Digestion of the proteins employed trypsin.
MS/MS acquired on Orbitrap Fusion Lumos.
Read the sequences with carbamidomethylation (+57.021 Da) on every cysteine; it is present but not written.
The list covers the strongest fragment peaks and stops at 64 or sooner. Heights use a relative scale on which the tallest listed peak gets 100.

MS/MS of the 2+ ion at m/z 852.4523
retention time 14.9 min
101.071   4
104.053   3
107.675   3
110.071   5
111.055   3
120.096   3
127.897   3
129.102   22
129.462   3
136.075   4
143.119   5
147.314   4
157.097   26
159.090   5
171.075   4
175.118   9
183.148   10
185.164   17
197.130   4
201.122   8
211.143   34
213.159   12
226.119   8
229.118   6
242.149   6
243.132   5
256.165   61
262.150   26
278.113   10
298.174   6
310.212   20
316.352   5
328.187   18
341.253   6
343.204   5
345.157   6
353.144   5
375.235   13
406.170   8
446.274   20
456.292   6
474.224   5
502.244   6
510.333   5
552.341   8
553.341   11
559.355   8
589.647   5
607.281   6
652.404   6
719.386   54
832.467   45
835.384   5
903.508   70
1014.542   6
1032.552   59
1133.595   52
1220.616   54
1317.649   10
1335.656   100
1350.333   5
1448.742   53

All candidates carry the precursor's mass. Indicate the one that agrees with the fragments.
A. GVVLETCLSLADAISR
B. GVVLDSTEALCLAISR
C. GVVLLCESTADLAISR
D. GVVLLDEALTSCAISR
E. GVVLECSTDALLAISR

Answer B: GVVLDSTEALCLAISR. Compare the matched b and y ions: 9 for A, 15 for B, 9 for C, 8 for D and 9 for E.

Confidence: confident, 99%
Assignments: y1 175.118, y2 262.150, y3 375.235, y4 446.274, y5 559.355, y6 719.386, y7 832.467, y8 903.508, y9 1032.552, y10 1133.595, y11 1220.616, y12 1335.656, y13 1448.742, b2 157.097, b3 256.165, y9-18 1014.542, y12-18 1317.649, a2 129.102, internal VL-28 185.164, internal IS 201.122, internal VL 213.159, internal LD 229.118, internal VLD 328.187, internal ALC 345.157